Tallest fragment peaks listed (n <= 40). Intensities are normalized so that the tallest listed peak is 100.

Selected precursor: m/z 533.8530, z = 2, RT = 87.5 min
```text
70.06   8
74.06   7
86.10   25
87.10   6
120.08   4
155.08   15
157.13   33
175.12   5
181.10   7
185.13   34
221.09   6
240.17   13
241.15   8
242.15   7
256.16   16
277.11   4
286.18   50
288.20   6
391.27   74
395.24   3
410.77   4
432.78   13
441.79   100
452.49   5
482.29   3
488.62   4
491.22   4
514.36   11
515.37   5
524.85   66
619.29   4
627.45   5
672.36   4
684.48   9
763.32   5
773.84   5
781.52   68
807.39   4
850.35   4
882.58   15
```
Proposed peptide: ALTPGILLLR [secure]
Modified residues: none
Molecular formula: C50H91N13O12
Theoretical neutral mass: 1065.6910 Da
Share of listed intensity explained: 81%
Bonds covered: 6 of 9
Protein match: C4-dicarboxylate ABC transporter permease (HFX_2976, I3R8T0)
Position in protein: 803-812
Neutral mass: 1065.691 Da
Termini: one end was not made by the enzyme
Order not fixed by the main ion series: A1-L2
Fragment matches:
```text
70.06   8 = imm P
74.06   7 = imm T
86.10   25 = imm L/I
87.10   6 = imm L/I isotope
120.08   4 = unknown
155.08   15 = PG internal
157.13   33 = a2
175.12   5 = y1
181.10   7 = unknown
185.13   34 = b2
221.09   6 = unknown
240.17   13 = unknown
241.15   8 = unknown
242.15   7 = unknown
256.16   16 = unknown
277.11   4 = unknown
286.18   50 = b3
288.20   6 = unknown
391.27   74 = y7 2+
395.24   3 = unknown
410.77   4 = unknown
432.78   13 = y8-H2O 2+
441.79   100 = y8 2+
452.49   5 = unknown
482.29   3 = unknown
488.62   4 = unknown
491.22   4 = unknown
514.36   11 = y4
515.37   5 = unknown
524.85   66 = precursor-H2O 2+
619.29   4 = unknown
627.45   5 = y5
672.36   4 = unknown
684.48   9 = y6
763.32   5 = unknown
773.84   5 = unknown
781.52   68 = y7
807.39   4 = unknown
850.35   4 = unknown
882.58   15 = y8
```

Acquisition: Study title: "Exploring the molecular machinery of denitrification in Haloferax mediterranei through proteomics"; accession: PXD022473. The sample was sourced from Haloferax mediterranei ATCC 33500. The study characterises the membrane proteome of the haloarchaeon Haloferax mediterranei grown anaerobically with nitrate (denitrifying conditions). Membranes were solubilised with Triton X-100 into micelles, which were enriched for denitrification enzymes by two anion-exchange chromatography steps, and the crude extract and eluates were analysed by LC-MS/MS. The sample: strain: R-4 (ATCC 33500); material: membrane fraction (detergent micelles); genotype: wild type; treatment: anaerobic with 50 mM nitrate (denitrifying); time: 6 days anaerobic incubation; medium: 20% salt water with 0.5% yeast extract; extract: Triton X-100 solubilised membrane proteins; method: reversed-phase peptide LC, positive ESI QTOF, Auto MS/MS. Enzyme used for proteolysis: trypsin. Precursor fragmentation: CID.